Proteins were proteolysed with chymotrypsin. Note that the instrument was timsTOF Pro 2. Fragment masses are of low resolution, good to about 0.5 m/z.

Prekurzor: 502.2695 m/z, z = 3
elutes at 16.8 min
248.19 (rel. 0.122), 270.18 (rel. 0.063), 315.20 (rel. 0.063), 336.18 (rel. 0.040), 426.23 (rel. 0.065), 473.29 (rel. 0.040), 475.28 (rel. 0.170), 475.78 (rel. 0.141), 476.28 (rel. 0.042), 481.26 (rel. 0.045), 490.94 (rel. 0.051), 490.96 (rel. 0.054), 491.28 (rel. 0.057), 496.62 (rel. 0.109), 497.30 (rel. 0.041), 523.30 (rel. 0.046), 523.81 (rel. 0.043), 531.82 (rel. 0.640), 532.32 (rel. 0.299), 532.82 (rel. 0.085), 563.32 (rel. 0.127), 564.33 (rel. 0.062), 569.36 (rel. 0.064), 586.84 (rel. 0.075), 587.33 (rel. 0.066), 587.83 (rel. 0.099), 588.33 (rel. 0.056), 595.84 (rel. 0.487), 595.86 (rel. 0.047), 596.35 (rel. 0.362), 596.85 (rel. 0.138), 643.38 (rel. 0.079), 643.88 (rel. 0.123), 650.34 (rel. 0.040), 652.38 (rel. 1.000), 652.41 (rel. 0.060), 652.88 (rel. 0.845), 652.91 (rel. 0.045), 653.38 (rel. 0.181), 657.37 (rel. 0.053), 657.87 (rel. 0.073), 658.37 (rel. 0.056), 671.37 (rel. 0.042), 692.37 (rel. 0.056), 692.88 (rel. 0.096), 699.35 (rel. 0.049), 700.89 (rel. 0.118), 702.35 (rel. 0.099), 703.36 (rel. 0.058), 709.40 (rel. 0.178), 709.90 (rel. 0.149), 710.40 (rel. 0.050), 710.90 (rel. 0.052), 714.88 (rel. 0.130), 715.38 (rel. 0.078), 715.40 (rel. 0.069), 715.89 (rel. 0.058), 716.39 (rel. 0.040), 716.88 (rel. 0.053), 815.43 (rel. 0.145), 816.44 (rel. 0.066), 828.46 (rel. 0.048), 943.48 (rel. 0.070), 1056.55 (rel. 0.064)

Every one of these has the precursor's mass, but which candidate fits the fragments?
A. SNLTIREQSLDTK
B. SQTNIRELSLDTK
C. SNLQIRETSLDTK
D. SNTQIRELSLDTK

SNLQIRETSLDTK, labeled C. Counting the matched b and y ions gives 7 for A, 5 for B, 9 for C and 6 for D.

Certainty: 99%
Matched peaks: 248.19 y2, 315.20 b3, 426.23 b4-NH3, 475.28 y8²⁺, 496.62 p-H2O³⁺, 531.82 y9²⁺, 563.32 y5, 564.33 y5+i, 595.84 y10²⁺, 652.38 y11²⁺, 709.40 y12²⁺